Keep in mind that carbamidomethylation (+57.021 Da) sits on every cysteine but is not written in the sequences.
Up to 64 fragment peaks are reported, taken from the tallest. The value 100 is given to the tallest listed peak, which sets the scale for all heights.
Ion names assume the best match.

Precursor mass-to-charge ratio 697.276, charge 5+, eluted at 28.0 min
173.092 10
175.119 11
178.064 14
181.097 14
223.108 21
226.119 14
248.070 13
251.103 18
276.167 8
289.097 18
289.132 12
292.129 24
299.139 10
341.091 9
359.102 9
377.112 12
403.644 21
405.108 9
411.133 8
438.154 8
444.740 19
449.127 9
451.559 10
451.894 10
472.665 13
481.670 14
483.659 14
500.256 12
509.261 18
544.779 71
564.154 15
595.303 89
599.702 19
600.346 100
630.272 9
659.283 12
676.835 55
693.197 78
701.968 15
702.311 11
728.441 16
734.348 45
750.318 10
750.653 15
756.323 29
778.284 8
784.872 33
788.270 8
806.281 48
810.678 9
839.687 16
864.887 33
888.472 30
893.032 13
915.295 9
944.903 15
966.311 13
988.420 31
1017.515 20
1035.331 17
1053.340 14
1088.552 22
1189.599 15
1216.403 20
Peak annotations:
- int(TA), 173.09
- y1, 175.12
- int(SY-CO), 223.11
- int(PQ), 226.12
- int(CS), 248.07
- int(SY), 251.10
- y2, 276.17
- b2, 289.10
- int(CK), 289.13
- int(YQ), 292.13
- int(CTD-H2O), 359.10
- int(CTD), 377.11
- int(CDE), 405.11
- int(CSY), 411.13
- y7^2, 444.74
- b3, 449.13
- y11^3, 451.56
- y11^3 isotope, 451.89
- y8-H2O^2, 500.26
- y8^2, 509.26
- y9^2, 544.78
- b4, 564.15
- y10^2, 595.30
- y5, 600.35
- y15^3, 630.27
- y16^3, 659.28
- y11^2, 676.84
- b5, 693.20
- y17^3, 701.97
- y6, 728.44
- y12^2, 734.35
- y18^3, 756.32
- a6, 778.28
- y13^2, 784.87
- b6-H2O, 788.27
- b6, 806.28
- y19^3, 810.68
- y20^3, 839.69
- y14^2, 864.89
- y7, 888.47
- y21^3, 893.03
- y15^2, 944.90
- b7, 966.31
- y16^2, 988.42
- y8, 1017.52
- b8-H2O, 1035.33
- b8, 1053.34
- y9, 1088.55
- y10, 1189.60
- b9, 1216.40
Proposed peptide: CQCDELCSYYQSCCTDYTAECKPQVTR 0.99
Modified residues: only the fixed ones
Chemical formula: C139H212N40O53S6
Calculated monoisotopic mass: 3481.3448 Da
Matched intensity: 87%
Backbone bonds with an ion: 23 of 26
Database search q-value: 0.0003
Precursor neutral mass: 3481.344 Da
Stretches of unproven order: C1-Q2, P23-V25

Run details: Protein digestion was performed with trypsin. The method of fragmentation was HCD.